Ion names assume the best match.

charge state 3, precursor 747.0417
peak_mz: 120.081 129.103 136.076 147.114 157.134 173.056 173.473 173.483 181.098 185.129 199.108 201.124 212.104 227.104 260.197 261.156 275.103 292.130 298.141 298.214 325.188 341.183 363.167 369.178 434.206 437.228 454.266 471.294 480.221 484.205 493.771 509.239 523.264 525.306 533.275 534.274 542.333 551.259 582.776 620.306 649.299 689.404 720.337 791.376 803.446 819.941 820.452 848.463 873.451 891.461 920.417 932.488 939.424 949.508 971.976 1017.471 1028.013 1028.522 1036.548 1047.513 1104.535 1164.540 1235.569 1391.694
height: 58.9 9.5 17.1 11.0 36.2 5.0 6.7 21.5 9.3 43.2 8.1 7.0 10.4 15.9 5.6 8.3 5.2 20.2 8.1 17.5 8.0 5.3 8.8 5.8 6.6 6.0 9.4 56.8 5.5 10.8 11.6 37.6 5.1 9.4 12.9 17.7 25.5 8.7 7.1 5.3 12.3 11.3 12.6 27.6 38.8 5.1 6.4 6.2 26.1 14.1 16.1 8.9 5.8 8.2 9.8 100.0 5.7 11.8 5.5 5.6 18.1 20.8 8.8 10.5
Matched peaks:
147.114,y1
261.156,y2
534.274,y4
649.299,y5
720.337,y6
791.376,y7
920.417,y8
1017.471,y9
509.239,y9^2
1164.540,y10
582.776,y10^2
1235.569,y11
292.130,b2
363.167,b3
434.206,b4
533.275,b5
620.306,b6
891.461,b9
129.103,y1-H2O
275.103,b2-NH3
873.451,b9-H2O
199.108,internal-PE-CO
201.124,internal-SL
227.104,internal-PE
298.141,internal-PEA
369.178,internal-PEAA
484.205,internal-PEAAD
120.081,immonium F
136.076,immonium Y
Best match: YQAAVSLGTLAFPEAADC[+57.0215]LNK (confident)
Modified residues: carbamidomethylation on C18 | Chemical formula: C99H155N25O32S | Precursor mass error: +1.9 ppm | Explained intensity: 53% | Backbone bonds with an ion: 16 of 20 | From protein: PBS lyase HEAT domain protein repeat-containing protein (DVU_2077, Q72AC0) | Protein positions: 144-164 | Neutral mass: 2238.103 Da
Looks chimeric with: ALLAADGHVTSVGDEGGFAPNLK/3 at m/z 747.05, with b2 185.129, y2 260.197, b3 298.214, y4 471.294, y5 542.333, y6 689.404, y8 803.446, b9 848.463, y9 932.488, b10 949.508, b11 1036.548, y10 1047.513, y11 1104.535, y14 1391.694

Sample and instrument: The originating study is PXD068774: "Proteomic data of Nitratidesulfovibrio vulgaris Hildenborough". Derived from Nitratidesulfovibrio vulgaris str. Hildenborough. Sample conditions: strain: Hildenborough DSM 644; material: whole cell pellet; treatment: no sulfamethoxazole; dose: 0 µM; medium: hydrogen, acetate, sulfate; time: day 31, late stationary phase; extract: tryptic digest of crude extract. Cleaved with trypsin. Precursors were fragmented using HCD; instrument: Orbitrap Fusion.